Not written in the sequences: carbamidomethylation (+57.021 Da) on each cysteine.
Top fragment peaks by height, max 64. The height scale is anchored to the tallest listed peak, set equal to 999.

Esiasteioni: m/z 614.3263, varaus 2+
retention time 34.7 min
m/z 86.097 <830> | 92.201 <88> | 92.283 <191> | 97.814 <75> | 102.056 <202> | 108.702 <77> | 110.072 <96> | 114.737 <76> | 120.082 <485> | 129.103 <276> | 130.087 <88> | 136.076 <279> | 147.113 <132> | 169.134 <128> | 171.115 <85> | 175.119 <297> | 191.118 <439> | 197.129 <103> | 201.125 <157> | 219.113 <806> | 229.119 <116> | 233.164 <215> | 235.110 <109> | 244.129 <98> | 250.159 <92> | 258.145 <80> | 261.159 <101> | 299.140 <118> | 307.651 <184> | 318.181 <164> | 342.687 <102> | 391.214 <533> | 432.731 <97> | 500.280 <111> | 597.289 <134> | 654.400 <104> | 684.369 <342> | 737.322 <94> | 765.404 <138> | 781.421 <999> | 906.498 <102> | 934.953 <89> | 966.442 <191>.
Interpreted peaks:
| m/z | ion |
|---|---|
| 175.119 | y1+ +R |
| 500.280 | y4+ +PVE |
| 684.369 | y6+ +PS |
| 342.687 | y6++ |
| 781.421 | y7+ +P |
| 391.214 | y7++ |
| 219.113 | b2+ +AF |
| 318.181 | b3+ +V |
| 191.118 | a2+ |
| 169.134 | PV-CO internal |
| 197.129 | PV internal |
| 201.125 | VE-CO internal |
| 229.119 | VE internal |
| 102.056 | immonium E |
| 120.082 | immonium F |
Candidate: AFVEPPSPVER [very likely, 90%]
Mods: none
Chemical formula: C56H86N14O17
Monoisotopic mass: 1226.6295 Da
Error: +6.9 ppm
Bonds covered: 6 of 10
Order taken from the database: A1-F2, P6-S7, P8-E10

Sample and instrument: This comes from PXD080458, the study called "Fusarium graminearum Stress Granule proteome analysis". Organism: Fusarium graminearum. Sample conditions: extract: stress granule-enriched fraction. Enzymatic digestion was performed using trypsin. Measurements were performed with Q Exactive as the instrument.